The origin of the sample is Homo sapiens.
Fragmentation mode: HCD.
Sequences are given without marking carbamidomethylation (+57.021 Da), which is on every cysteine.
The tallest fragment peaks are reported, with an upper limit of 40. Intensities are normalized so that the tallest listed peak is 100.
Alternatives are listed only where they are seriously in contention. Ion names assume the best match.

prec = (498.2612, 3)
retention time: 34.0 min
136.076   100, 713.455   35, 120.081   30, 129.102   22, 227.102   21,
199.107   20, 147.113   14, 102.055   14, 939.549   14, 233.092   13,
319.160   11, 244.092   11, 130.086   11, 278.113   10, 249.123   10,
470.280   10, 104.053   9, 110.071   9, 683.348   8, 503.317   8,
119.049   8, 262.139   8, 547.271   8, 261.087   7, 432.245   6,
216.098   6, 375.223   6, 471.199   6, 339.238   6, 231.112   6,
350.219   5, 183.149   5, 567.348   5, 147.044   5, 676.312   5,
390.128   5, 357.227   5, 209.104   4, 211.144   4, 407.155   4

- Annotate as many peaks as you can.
  147.113 (y1 +K) | 262.139 (y2 +D) | 375.223 (y3 +L) | 503.317 (y4 +K) | 713.455 (y6 +PI) | 357.227 (y6^2) | 939.549 (y8 +PE) | 470.280 (y8^2) | 278.113 (b2 +YN) | 407.155 (b3 +E) | 129.102 (y1-H2O) | 130.086 (y1-NH3) | 261.087 (b2-NH3) | 390.128 (b3-NH3) | 183.149 (PI-CO internal) | 199.107 (PE-CO internal) | 211.144 (PI internal) | 216.098 (NE-CO internal) | 227.102 (PE internal) | 244.092 (NE internal) | 339.238 (PIK internal) | 567.348 (PIKLD internal) | 102.055 (immonium E) | 120.081 (immonium F) | 136.076 (immonium Y)

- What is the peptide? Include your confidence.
  1. YNEFPEPIKLDK (prob. 0.99)

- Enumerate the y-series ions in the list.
  y1, y2, y3, y4, y6 and y8.

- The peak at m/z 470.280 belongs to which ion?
  Identity of m/z 470.280: y8^2 - the last 8 residues (PEPIKLDK), charge 2+.